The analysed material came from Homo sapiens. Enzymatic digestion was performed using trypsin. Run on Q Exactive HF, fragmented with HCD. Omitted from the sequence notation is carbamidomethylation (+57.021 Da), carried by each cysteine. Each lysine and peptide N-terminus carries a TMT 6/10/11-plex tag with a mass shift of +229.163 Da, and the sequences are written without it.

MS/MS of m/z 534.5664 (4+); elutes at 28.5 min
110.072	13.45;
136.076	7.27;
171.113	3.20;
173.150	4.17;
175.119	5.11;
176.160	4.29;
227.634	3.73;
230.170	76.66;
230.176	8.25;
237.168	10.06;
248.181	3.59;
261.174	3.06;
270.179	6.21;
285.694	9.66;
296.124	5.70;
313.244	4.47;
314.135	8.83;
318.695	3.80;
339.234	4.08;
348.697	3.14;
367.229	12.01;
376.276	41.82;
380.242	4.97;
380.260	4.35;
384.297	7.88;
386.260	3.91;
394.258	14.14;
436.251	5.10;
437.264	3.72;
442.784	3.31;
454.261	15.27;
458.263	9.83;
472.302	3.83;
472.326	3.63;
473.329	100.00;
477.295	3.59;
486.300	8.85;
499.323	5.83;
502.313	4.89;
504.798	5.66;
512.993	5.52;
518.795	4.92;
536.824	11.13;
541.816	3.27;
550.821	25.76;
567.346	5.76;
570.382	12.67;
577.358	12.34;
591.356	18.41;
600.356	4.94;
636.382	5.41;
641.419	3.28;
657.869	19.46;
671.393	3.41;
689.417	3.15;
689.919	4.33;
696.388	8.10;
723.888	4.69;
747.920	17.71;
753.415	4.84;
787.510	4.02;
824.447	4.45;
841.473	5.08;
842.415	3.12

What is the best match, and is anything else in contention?
HSLEQKPTDAPPK
Assignment confidence: 0.99

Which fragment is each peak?
110.072 → immonium H
227.634 → b2(2+)
230.170 → cleaved tag
237.168 → y2(2+)
285.694 → y3(2+)
296.124 → internal PTD-H2O
314.135 → internal PTD
339.234 → a1
348.697 → b4(2+)
367.229 → b1
376.276 → y1
436.251 → b2-H2O
454.261 → b2
473.329 → y2
567.346 → b3
570.382 → y3
591.356 → b6(2+)
641.419 → y4
671.393 → internal KPTD
696.388 → b4
747.920 → b9(2+)
824.447 → b5

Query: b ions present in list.
b1, b2, b3, b4, b5, b6 and b9.

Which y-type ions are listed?
y1, y2, y3 and y4.

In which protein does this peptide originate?
HLA class II histocompatibility antigen gamma chain (CD74, P04233), residues 196 to 208.

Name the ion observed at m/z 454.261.
The peak at m/z 454.261 is the ion b2, which here means the first 2 residues (HS), charge 1+.